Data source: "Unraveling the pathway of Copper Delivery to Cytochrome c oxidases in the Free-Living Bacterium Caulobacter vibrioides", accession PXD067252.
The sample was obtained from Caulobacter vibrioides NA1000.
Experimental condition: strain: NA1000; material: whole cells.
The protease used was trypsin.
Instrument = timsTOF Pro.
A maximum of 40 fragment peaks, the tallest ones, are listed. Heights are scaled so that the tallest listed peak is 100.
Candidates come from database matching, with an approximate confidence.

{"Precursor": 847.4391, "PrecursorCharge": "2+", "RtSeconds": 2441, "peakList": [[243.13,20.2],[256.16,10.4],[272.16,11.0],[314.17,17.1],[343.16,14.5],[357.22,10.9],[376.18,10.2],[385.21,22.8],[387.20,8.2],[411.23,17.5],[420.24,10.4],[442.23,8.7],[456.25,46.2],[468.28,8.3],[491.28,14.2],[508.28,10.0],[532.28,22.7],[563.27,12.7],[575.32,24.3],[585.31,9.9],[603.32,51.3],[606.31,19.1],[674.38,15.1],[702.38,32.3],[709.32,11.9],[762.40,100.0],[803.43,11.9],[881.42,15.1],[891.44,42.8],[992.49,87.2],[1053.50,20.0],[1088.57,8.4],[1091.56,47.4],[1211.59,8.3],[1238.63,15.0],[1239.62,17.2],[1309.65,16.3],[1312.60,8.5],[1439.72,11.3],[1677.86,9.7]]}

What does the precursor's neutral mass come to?
1692.864 Da. Working: subtract the proton mass 1.00728 from the m/z, then multiply by 2.

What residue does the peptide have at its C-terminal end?
That is lysine (K).

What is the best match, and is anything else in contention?
AALEAFVTEGVDAATTK
ID confidence: high

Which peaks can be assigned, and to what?
b3 = 256.16, internal-GVDA = 343.16, a4 = 357.22, b4 = 385.21, y4 = 420.24, b5 = 456.25, y5 = 491.28, a6 = 575.32, b6-H2O = 585.31, b6 = 603.32, y6 = 606.31, b7 = 702.38, y8 = 762.40, b8 = 803.43, y9 = 891.44, y10 = 992.49, b11 = 1088.57, y11 = 1091.56, y12 = 1238.63, y12 isotope = 1239.62, y13 = 1309.65

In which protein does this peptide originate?
TetR-family transcriptional regulator (CCNA_01931, A0A0H3CAP5), residues 10 to 26.